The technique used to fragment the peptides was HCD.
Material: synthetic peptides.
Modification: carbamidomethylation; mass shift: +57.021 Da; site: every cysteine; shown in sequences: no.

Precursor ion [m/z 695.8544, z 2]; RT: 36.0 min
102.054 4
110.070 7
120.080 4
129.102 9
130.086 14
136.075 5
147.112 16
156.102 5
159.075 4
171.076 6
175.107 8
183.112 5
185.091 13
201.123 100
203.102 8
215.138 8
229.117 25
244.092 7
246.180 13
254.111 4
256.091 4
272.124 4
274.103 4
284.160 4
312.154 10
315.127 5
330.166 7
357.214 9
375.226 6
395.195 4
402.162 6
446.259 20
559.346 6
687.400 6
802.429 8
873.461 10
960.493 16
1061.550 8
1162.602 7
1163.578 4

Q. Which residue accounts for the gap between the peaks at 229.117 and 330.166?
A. Delta = 101.049; match: threonine (T) (residue mass 101.048).

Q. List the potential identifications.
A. DITTSADQIAEVK [secure]

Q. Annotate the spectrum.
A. 201.12 -> a2, 229.12 -> b2, 446.26 -> y4, 147.11 -> y1, 960.49 -> y9, 130.09 -> y1-NH3, 246.18 -> y2, 185.09 -> int(TT-H2O), 312.15 -> b3-H2O, 873.46 -> y8, 129.10 -> y1-H2O, 357.21 -> y3-H2O, 203.10 -> int(TT), 175.11 -> int(TT-CO), 215.14 -> int(IT), 1061.55 -> y10, 802.43 -> y7, 330.17 -> b3, 1162.60 -> y11, 244.09 -> int(DQ), 687.40 -> y6, 402.16 -> int(SADQ), 375.23 -> y3, 559.35 -> y5, 315.13 -> int(ADQ), 159.08 -> int(SA), 274.10 -> int(SAD), 256.09 -> int(SAD-H2O), 102.05 -> E immonium

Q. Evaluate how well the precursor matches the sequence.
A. Since the calculated m/z is 695.8566, the error works out to -3.2 ppm.

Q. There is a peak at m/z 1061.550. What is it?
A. For m/z 1061.550, the assignment is y10: the last 10 residues (TSADQIAEVK), charge 1+.